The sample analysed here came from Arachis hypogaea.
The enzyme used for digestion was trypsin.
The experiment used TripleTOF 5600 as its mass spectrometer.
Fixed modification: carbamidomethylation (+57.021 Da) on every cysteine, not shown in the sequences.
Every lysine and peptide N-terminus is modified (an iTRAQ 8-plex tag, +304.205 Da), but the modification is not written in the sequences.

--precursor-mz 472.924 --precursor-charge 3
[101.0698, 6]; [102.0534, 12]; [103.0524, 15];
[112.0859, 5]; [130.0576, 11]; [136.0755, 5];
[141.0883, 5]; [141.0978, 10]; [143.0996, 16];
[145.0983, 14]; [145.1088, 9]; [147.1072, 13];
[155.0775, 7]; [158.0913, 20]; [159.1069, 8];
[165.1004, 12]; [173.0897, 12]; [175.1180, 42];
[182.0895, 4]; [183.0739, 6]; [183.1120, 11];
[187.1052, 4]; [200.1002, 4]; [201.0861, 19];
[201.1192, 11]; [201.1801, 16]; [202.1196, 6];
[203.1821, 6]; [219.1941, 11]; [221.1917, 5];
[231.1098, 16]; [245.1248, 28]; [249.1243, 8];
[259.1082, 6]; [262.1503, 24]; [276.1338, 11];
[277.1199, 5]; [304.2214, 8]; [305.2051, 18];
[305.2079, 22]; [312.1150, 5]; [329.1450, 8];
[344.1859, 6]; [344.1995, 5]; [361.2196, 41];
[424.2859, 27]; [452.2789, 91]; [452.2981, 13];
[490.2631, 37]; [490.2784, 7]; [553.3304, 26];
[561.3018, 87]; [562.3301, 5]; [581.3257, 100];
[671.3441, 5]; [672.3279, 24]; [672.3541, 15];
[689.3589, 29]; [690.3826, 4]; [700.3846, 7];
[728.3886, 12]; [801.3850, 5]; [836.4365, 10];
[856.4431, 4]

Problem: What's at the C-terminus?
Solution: Arginine, symbol R.

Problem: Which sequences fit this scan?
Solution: FEFQAEVSR
Match probability: 0.99

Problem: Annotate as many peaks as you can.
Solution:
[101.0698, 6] imm Q; [102.0534, 12] unassigned; [103.0524, 15] unassigned;
[112.0859, 5] imm R-NH3; [130.0576, 11] unassigned; [136.0755, 5] unassigned;
[141.0883, 5] unassigned; [141.0978, 10] unassigned; [143.0996, 16] unassigned;
[145.0983, 14] unassigned; [145.1088, 9] unassigned; [147.1072, 13] unassigned;
[155.0775, 7] unassigned; [158.0913, 20] y1-NH3; [159.1069, 8] unassigned;
[165.1004, 12] unassigned; [173.0897, 12] unassigned; [175.1180, 42] y1;
[182.0895, 4] unassigned; [183.0739, 6] unassigned; [183.1120, 11] unassigned;
[187.1052, 4] unassigned; [200.1002, 4] unassigned; [201.0861, 19] AE internal;
[201.1192, 11] unassigned; [201.1801, 16] unassigned; [202.1196, 6] unassigned;
[203.1821, 6] unassigned; [219.1941, 11] unassigned; [221.1917, 5] unassigned;
[231.1098, 16] unassigned; [245.1248, 28] y2-NH3; [249.1243, 8] EF-CO internal;
[259.1082, 6] EF-H2O internal; [262.1503, 24] y2; [276.1338, 11] FQ internal;
[277.1199, 5] EF internal; [304.2214, 8] unassigned; [305.2051, 18] unassigned;
[305.2079, 22] unassigned; [312.1150, 5] unassigned; [329.1450, 8] QAE internal;
[344.1859, 6] unassigned; [344.1995, 5] y3-NH3; [361.2196, 41] y3;
[424.2859, 27] a1; [452.2789, 91] b1; [452.2981, 13] unassigned;
[490.2631, 37] y4; [490.2784, 7] unassigned; [553.3304, 26] a2;
[561.3018, 87] y5; [562.3301, 5] unassigned; [581.3257, 100] b2;
[671.3441, 5] y6-H2O; [672.3279, 24] y6-NH3; [672.3541, 15] unassigned;
[689.3589, 29] y6; [690.3826, 4] unassigned; [700.3846, 7] a3;
[728.3886, 12] b3; [801.3850, 5] unassigned; [836.4365, 10] y7;
[856.4431, 4] b4

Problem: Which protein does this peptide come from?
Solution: Endoplasmin homolog (Ahy_A07g034704, A0A445CCH7), residues 80 to 88 (other genes whose proteins hold it: 1).

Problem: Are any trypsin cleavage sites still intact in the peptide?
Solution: No site was missed.